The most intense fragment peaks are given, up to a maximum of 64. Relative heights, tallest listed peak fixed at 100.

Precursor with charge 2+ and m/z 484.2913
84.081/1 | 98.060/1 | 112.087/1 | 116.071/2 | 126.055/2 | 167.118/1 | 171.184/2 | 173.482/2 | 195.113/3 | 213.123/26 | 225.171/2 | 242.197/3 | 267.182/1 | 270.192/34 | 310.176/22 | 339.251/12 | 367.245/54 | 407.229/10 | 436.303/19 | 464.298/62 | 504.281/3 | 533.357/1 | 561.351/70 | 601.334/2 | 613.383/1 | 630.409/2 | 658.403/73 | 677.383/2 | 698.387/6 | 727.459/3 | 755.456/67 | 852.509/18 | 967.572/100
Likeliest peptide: RLPPPPPPP (weak); or LRPPPPPPP (weak)
Different peptides fit this precursor.
Neutral mass: 966.568 Da
Ions assigned under the best match: 98.060 -> y1-H2O, 112.087 -> imm R-NH3, 116.071 -> y1, 195.113 -> y2-H2O, 213.123 -> y2, 242.197 -> a2, 270.192 -> b2, 310.176 -> y3, 339.251 -> a3, 367.245 -> b3, 407.229 -> y4, 436.303 -> a4, 464.298 -> b4, 504.281 -> y5, 533.357 -> a5, 561.351 -> b5, 601.334 -> y6, 630.409 -> a6, 658.403 -> b6, 698.387 -> y7, 727.459 -> a7, 755.456 -> b7, 852.509 -> b8, 967.572 -> precursor

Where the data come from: Species sampled: Homo sapiens. Conditions of this sample: run type: fraction series; strain: SK-N-MC expressing HLA-A*02:01; material: cells; health: Ewing sarcoma; treatment: untreated; extract: HLA class I peptides (bb7.2 immunoprecipitation); fraction: 3. Enzyme field: none; sample not digested. MS instrument: Orbitrap Fusion.